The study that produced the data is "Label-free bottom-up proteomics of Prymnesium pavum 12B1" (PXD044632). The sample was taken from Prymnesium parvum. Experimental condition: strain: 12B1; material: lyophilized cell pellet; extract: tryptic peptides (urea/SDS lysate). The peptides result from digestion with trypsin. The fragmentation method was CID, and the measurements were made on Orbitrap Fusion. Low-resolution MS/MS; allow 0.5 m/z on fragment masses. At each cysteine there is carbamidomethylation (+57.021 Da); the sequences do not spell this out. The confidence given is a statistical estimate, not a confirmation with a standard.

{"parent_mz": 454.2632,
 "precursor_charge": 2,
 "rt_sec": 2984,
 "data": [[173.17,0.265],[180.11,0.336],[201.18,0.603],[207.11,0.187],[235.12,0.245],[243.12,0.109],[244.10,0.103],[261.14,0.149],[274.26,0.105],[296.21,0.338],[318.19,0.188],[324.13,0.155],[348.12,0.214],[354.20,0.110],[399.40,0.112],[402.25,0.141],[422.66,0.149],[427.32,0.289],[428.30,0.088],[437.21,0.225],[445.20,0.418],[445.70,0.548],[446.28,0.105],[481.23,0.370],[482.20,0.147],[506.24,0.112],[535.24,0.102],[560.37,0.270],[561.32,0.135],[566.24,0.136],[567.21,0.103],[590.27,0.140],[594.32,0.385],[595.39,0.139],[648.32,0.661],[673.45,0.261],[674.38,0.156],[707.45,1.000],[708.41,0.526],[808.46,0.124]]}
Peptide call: VTLIYGNK (confidence 99%)
Modified residues: none
Molecular formula: C42H70N10O12
Theoretical neutral mass: 906.5175 Da
Intensity explained: 55%
Bond coverage: 6 of 7
Taxon: Prymnesium parvum
Measured neutral mass: 906.512 Da
Order not shown by the fragments: N7-K8
Assignments: 173.17 [a2] | 201.18 [b2] | 243.12 [y2-18] | 261.14 [y2] | 296.21 [b3-18] | 318.19 [y3] | 354.20 [y6^2+] | 427.32 [b4] | 428.30 [b4 isotope] | 445.70 [precursor-18^2+] | 481.23 [y4] | 482.20 [y4 isotope] | 590.27 [b5] | 594.32 [y5] | 595.39 [y5 isotope] | 707.45 [y6] | 708.41 [y6 isotope] | 808.46 [y7]